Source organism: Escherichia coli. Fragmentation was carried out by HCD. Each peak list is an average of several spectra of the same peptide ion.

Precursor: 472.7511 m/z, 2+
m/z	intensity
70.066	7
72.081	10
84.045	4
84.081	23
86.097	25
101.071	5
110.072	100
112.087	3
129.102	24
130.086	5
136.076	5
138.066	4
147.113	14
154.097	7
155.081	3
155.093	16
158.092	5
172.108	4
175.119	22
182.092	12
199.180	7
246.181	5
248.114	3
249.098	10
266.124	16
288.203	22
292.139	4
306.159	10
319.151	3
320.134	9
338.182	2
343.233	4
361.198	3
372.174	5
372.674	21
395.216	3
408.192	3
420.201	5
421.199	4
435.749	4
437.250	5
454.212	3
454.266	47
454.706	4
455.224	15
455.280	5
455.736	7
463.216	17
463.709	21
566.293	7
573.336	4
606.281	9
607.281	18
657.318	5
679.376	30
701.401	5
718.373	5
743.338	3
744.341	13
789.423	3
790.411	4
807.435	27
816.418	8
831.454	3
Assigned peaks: 72.08 immonium V, 84.05 immonium E-H2O, 86.10 immonium L/I, 101.07 immonium Q, 110.07 immonium H, 112.09 immonium R-NH3, 136.08 immonium Y, 158.09 y1-NH3, 175.12 y1, 248.11 b2-H2O, 249.10 b2-NH3, 266.12 b2, 338.18 y2, 361.20 b3-H2O, 395.22 y6-H2O++, 437.25 y3, 566.29 y4, 679.38 y5, 789.42 y6-H2O, 790.41 y6-NH3, 807.44 y6
Putative IDs:
  HQLEVYR: 99%
Source protein: D-phenylhydantoinase (hyuA, Q46806)
Location: 105-111
Protein's organism: Escherichia coli
Order not fixed by the main ion series: none